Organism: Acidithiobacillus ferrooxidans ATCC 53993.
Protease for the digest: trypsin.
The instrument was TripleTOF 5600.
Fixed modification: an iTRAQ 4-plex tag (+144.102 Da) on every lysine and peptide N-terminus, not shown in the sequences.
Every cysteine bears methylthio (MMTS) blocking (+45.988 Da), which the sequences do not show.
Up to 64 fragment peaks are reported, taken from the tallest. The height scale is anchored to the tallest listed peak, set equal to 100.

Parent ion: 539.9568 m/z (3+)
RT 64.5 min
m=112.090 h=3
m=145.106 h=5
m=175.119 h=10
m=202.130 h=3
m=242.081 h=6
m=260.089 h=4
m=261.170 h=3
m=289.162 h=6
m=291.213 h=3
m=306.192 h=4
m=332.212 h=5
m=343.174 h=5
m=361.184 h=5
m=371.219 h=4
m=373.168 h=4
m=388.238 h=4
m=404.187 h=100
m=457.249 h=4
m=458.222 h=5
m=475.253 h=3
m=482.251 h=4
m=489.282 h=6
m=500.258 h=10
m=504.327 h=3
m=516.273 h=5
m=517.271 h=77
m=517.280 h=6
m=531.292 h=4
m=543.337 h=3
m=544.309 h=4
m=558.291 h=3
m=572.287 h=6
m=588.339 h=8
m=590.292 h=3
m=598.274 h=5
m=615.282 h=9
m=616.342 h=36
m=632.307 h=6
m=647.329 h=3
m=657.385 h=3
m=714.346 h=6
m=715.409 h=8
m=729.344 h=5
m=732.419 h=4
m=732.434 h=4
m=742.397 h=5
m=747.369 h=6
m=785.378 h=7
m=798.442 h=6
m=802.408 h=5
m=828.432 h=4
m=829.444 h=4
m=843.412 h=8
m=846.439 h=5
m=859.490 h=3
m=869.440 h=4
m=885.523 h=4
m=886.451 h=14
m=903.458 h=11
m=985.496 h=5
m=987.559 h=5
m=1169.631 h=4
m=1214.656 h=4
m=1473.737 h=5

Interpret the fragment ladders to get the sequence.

Taking the precursor at m/z 539.9568 with its charge of 3+, we get a neutral mass of 1616.849 Da.

y ladder, read from the C-terminal end, beginning with water plus a proton (19.018):
y1 175.119: +156.101 = R
y3 388.238: +213.119 = a gap, perhaps G + R, or N + V
y4 517.280: +129.042 = E
y5 632.307: +115.027 = D
y7 802.408: +170.101 = a gap, perhaps A + V, or G + L/I
y8 903.458: +101.050 = T
What is left from the last y ion to MH+: 714.40 = unidentified residues

b series from the N-terminal end, starting value H+ (1.007):
b1 202.130: +201.123 = G with the terminal +144.10
b2 289.162: +87.032 = S
b3 404.187: +115.025 = D
b4 517.271: +113.084 = L/I
b5 616.342: +99.071 = V
b6 715.409: +99.067 = V

Putting the steps together: GSDLVVT<gap 170.101>DE<gap 213.119>R. This is not a full sequence. Any L could be I.

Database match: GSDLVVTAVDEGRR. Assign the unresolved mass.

170.101: AV, 170.106 by calculation
213.119: GR, 213.123 by calculation
Calculated mass 1616.860 Da; observed 1616.849 Da.

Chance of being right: 99%
Identified fragments:
175.119,y1+
388.238,y3+
517.280,y4+
632.307,y5+
802.408,y7+
903.458,y8+
1214.656,y11+
202.130,b1+
289.162,b2+
404.187,b3+
517.271,b4+
616.342,b5+
715.409,b6+
371.219,y3-NH3+
500.258,y4-NH3+
615.282,y5-NH3+
714.346,y6-NH3+
785.378,y7-NH3+
886.451,y8-NH3+
985.496,y9-NH3+
798.442,b7-H2O+
261.170,a2+